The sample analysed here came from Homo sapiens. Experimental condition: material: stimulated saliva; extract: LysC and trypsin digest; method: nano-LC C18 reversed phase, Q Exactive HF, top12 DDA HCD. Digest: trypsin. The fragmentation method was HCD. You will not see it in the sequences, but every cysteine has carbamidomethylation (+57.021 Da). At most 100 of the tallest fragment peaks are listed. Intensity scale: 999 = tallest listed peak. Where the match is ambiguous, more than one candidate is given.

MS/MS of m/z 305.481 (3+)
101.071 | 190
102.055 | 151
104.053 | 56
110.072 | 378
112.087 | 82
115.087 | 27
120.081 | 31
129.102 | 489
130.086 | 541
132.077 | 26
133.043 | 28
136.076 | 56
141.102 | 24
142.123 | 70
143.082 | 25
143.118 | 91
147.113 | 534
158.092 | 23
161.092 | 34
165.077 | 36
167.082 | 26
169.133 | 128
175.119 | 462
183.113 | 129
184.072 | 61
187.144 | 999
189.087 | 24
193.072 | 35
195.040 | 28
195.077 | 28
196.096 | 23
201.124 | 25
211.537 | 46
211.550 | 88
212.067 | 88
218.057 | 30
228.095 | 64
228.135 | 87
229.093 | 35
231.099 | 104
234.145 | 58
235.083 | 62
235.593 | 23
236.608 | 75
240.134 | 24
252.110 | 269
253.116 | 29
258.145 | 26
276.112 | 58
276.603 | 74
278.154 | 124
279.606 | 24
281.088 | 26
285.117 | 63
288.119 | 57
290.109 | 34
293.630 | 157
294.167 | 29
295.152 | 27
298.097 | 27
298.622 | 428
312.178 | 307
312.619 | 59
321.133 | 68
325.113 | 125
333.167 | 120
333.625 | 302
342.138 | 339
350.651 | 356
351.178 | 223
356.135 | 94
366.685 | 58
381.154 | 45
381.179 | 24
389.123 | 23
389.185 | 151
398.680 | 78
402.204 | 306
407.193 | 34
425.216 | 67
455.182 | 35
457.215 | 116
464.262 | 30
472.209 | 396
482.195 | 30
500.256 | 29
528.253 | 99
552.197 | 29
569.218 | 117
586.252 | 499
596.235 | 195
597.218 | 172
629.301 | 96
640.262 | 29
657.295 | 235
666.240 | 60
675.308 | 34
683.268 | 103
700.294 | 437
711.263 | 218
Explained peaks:
| m/z | ion |
|---|---|
| 175.119 | y1 |
| 312.178 | y2 |
| 472.209 | y3 |
| 236.608 | y3++ |
| 586.252 | y4 |
| 293.630 | y4++ |
| 700.294 | y5 |
| 350.651 | y5++ |
| 407.193 | y6++ |
| 158.092 | y1-NH3 |
| 294.167 | y2-H2O |
| 295.152 | y2-NH3 |
| 455.182 | y3-NH3 |
| 228.095 | y3-NH3++ |
| 285.117 | y4-NH3++ |
| 683.268 | y5-NH3 |
| 342.138 | y5-NH3++ |
| 398.680 | y6-NH3++ |
| 425.216 | b4-H2O |
| 187.144 | a2 |
| 389.123 | internal NNC |
| 110.072 | immonium H |
| 112.087 | immonium R-NH3 |
| 133.043 | immonium C(cam) |
Match: TLNNCHR
Match probability: 99%
Modifications: only the fixed ones
Formula: C35H59N15O12S
Calculated monoisotopic mass: 913.4188 Da
Share of listed intensity explained: 39%
Cleavages seen: 6 of 6
Precursor neutral mass: 913.421 Da